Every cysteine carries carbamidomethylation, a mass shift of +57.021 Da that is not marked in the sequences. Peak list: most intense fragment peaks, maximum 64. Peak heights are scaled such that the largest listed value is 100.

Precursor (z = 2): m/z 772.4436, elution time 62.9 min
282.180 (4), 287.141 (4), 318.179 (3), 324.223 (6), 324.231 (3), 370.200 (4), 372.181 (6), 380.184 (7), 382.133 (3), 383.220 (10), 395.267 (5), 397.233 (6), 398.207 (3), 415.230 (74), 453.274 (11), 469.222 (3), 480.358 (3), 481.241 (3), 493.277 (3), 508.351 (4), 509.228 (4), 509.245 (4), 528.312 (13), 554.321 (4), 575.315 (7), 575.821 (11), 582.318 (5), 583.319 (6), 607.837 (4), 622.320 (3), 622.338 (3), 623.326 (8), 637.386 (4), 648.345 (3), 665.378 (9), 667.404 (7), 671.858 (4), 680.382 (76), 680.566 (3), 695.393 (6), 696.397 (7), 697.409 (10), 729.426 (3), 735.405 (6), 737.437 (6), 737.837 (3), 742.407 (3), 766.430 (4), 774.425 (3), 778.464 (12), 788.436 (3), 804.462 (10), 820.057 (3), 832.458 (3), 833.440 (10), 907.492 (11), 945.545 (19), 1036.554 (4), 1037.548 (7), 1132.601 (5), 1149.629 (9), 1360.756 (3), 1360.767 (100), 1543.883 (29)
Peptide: no reliable match
Measured neutral mass: 1542.873 Da

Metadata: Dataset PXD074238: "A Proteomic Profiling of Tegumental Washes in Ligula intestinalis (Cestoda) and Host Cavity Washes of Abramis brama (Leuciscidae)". Sample conditions: extract: PBS wash with protease inhibitors. Proteins were subjected to digestion with trypsin. Analysis was carried out on timsTOF Pro.